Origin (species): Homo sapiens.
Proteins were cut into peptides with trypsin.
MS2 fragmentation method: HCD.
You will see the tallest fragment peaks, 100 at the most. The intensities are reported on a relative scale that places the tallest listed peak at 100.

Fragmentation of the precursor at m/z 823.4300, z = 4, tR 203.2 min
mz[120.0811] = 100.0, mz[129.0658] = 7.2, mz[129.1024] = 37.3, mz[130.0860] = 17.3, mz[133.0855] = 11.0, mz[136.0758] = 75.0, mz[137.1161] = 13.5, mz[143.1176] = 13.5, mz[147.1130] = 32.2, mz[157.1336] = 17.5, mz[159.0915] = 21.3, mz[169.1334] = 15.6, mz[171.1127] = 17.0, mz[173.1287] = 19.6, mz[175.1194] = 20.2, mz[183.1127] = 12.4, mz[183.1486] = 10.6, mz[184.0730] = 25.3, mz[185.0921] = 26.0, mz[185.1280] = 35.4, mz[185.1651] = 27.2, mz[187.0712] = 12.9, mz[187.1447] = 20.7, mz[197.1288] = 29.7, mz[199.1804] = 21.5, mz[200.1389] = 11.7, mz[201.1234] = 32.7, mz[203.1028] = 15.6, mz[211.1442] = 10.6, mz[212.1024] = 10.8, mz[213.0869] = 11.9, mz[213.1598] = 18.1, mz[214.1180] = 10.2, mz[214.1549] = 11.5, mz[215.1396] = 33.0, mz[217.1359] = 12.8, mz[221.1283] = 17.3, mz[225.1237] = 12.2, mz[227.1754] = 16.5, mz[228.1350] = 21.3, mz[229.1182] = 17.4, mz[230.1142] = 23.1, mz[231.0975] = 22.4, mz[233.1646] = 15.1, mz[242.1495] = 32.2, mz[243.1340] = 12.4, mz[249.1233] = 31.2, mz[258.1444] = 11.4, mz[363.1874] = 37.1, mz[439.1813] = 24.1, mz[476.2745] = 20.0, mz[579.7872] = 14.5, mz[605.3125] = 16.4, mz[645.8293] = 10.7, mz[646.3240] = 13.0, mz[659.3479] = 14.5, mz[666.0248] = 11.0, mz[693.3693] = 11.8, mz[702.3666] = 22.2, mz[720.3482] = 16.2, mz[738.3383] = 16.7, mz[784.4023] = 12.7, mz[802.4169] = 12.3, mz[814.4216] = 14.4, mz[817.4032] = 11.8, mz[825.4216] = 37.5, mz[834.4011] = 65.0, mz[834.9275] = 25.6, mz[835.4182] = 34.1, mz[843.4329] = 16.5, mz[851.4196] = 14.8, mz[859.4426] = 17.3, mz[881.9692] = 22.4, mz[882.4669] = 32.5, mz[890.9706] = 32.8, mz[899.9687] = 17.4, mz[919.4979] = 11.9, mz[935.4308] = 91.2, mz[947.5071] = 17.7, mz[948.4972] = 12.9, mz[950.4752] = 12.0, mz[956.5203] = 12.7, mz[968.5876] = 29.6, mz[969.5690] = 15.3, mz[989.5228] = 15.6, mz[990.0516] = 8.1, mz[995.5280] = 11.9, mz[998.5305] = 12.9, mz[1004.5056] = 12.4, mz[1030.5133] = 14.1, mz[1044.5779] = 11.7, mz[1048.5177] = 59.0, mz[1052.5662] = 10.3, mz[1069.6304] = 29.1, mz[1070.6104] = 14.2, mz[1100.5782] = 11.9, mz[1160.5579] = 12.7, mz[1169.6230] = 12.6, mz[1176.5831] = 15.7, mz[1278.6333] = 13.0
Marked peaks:
- 120.0811: F immonium
- 129.1024: y1-H2O
- 130.0860: y1-NH3
- 136.0758: Y immonium
- 147.1130: y1
- 258.1444: y2-H2O
- 363.1874: y3
- 439.1813: b4-NH3
- 476.2745: y4
- 579.7872: y10-H2O(2+)
- 605.3125: y5
- 645.8293: b12-H2O(2+)
- 646.3240: b12-NH3(2+)
- 702.3666: b13-H2O(2+)
- 720.3482: y6
- 738.3383: b7-NH3
- 784.4023: b14-NH3(2+)
- 834.9275: b15-NH3(2+)
- 843.4329: b15(2+)
- 851.4196: b8-NH3
- 890.9706: b16-H2O(2+)
- 899.9687: b16(2+)
- 935.4308: y8
- 947.5071: b17-H2O(2+)
- 950.4752: b9-NH3
- 956.5203: b17(2+)
- 998.5305: b18-NH3(2+)
- 1030.5133: y9-H2O
- 1048.5177: y9
- 1169.6230: b21-NH3(2+)
- 1176.5831: y10
Candidates:
* QPTELDALVFGHLYTILTTQLTNDELSEK via the M+1 peak, probability 90%
Formula: C147H233N35O50; Calculated monoisotopic mass: 3288.6766 Da; Intensity explained: 39%; Bond coverage: 11 of 28; Stretches of unproven order: Q1-T15, T22-N23, S27-E28